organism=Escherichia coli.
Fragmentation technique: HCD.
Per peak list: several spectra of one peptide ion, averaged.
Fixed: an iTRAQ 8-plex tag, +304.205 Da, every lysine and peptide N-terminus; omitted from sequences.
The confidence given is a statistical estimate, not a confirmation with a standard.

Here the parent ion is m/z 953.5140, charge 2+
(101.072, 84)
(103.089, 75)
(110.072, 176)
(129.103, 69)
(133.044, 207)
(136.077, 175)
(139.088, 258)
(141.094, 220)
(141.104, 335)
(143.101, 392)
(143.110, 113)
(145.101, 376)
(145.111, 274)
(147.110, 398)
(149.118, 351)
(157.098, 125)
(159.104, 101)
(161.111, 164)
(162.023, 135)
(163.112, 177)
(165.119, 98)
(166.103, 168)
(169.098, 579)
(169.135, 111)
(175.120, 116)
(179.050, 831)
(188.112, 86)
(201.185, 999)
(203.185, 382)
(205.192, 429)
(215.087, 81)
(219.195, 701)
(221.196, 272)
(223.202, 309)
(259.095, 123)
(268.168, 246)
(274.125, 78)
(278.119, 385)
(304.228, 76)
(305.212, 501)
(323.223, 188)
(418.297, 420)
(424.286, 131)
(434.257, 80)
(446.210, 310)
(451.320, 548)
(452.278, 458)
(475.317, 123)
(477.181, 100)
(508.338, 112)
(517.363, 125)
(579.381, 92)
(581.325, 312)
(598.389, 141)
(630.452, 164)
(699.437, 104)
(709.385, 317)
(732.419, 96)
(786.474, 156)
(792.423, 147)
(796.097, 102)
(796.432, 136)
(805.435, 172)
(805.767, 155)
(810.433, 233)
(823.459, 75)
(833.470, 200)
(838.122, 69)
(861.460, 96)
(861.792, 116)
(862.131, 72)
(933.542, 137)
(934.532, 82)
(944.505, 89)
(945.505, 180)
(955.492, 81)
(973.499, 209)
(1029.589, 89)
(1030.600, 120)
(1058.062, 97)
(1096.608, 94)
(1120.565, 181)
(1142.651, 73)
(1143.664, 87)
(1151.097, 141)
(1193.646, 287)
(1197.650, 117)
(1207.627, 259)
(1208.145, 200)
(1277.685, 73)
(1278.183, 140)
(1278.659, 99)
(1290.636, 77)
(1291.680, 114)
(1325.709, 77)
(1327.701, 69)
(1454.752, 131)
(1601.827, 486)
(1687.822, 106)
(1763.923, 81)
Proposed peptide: FEQTYFSTFK (0.99)
Calculated mass: 1905.0134 Da
Backbone bonds with an ion: 9 of 9
Protein's organism: Escherichia coli
Order not shown by the fragments: none
Ion assignments:
m/z 451.320: y1
m/z 305.212: tag ion
m/z 452.278: b1
m/z 709.385: b3
m/z 581.325: b2
m/z 810.433: b4
m/z 973.499: b5
m/z 1120.565: b6
m/z 945.505: a5
m/z 136.077: Imm-Y
m/z 786.474: y4
m/z 792.423: b4-H2O
m/z 598.389: y2
m/z 933.542: y5
m/z 424.286: a1
m/z 1454.752: y9
m/z 1197.650: y7
m/z 699.437: y3
m/z 1096.608: y6
m/z 944.505: parent-H2O^2
m/z 101.072: Imm-Q
m/z 934.532: y5 M+1
m/z 955.492: b5-H2O
m/z 1325.709: y8
m/z 1290.636: b8-H2O